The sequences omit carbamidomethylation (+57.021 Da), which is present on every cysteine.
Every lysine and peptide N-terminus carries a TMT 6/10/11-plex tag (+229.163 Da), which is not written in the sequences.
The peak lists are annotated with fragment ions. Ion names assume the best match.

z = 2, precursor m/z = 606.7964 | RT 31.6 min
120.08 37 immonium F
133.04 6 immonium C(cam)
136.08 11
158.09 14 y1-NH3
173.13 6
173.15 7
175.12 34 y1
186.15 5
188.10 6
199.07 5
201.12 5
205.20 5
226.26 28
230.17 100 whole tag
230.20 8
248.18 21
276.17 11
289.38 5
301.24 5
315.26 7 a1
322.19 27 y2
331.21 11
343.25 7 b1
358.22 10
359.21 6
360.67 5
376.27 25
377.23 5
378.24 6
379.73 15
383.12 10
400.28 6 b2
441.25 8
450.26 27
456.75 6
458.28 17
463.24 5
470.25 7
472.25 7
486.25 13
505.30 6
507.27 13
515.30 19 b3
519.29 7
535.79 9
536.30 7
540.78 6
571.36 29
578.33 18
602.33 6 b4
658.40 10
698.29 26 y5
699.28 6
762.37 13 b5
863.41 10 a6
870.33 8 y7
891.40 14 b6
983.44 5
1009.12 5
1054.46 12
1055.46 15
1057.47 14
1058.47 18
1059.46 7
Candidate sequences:
1. LGN[Deamidated]SCEFR, confident, 99%
Modifications: deamidation on N3
Calculated mass: 1211.5808 Da
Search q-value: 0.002
Order not shown by the fragments: none

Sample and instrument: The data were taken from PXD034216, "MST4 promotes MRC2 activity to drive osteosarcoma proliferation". The material is from Homo sapiens. Sample conditions: strain: SaOS-2; material: osteosarcoma cells; tmt mix: MST4 overexpression and empty vector control, three replicates each. The digestion used trypsin. Instrument: Orbitrap Fusion; fragmentation: HCD.